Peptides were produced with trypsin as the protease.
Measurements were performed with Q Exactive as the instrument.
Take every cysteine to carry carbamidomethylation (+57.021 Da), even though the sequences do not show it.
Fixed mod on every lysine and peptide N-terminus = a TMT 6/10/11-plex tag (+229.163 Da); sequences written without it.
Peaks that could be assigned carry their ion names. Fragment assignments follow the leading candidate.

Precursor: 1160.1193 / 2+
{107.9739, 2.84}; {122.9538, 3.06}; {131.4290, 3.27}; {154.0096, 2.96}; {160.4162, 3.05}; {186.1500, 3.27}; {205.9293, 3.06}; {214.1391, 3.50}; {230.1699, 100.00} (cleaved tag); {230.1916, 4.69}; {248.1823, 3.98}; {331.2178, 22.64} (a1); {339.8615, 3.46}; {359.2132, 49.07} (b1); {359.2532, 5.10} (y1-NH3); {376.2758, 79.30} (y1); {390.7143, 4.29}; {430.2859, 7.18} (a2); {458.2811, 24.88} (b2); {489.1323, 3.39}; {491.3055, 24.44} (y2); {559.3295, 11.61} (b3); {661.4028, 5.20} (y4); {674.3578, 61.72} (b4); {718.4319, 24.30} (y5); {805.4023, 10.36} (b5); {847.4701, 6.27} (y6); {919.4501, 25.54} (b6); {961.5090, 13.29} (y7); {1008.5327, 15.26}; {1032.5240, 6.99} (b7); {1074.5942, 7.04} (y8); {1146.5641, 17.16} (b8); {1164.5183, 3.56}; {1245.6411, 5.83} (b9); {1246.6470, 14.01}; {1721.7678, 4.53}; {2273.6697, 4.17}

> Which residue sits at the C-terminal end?
The residue is lysine (K).

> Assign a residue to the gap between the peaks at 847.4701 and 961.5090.
Subtraction gives 114.0389, which matches the residue mass of asparagine (N) (114.0429).

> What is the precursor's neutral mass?
2318.224 Da, which is the difference m/z − 1.00728 multiplied by 2.

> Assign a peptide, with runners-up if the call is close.
EVTDMNLNVINEGGIDK, almost certain, 99%

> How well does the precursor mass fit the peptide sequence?
Expected m/z 1160.1170; deviation +2.0 ppm.

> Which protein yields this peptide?
Protein Niban 2 (NIBAN2, Q96TA1), residues 368 to 384.